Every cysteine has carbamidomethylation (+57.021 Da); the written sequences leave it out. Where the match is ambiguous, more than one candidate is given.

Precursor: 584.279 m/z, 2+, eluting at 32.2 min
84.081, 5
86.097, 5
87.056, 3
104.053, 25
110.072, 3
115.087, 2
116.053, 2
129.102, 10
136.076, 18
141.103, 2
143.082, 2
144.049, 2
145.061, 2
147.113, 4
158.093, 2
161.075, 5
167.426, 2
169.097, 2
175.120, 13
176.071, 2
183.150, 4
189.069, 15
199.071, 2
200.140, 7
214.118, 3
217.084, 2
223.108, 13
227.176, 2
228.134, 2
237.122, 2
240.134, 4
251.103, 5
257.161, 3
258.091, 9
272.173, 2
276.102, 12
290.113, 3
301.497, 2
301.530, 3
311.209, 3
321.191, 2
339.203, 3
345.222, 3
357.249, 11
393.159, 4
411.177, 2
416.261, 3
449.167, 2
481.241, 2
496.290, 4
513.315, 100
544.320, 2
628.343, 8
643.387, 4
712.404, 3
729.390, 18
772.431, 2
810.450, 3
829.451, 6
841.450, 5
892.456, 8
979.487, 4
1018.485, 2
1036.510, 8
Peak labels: immonium L/I (86.097) | immonium M (104.053) | immonium Y (136.076) | PA-28 internal (141.103) | GS internal (145.061) | y1-17 (158.093) | a2 (161.075) | PA internal (169.097) | y1 (175.120) | b2 (189.069) | TD-18 internal (199.071) | TD internal (217.084) | SY-28 internal (223.108) | SY internal (251.103) | y5^2+ (257.161) | b3-18 (258.091) | b3 (276.102) | PAGI internal (339.203) | y3 (345.222) | y4 (416.261) | y9-18^2+ (481.241) | y5-17 (496.290) | y5 (513.315) | y6 (628.343) | y7 (729.390) | y8 (892.456) | y9 (979.487) | y10 (1036.510)
Best hit: MGSYTDPAGIR
Match confidence: 0.99
Could also be: n/a
Modified residues: none
Elemental formula: C49H78N14O17S
Bond coverage: 9 of 10
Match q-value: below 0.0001
Precursor neutral mass: 1166.543 Da
Order not shown by the fragments: G9-I10

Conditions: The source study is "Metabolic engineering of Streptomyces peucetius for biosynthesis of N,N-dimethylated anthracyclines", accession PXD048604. The sample is from Streptomyces peucetius subsp. caesius. The enzyme used for digestion was trypsin. The instrument was Q Exactive HF, and the fragmentation method was HCD.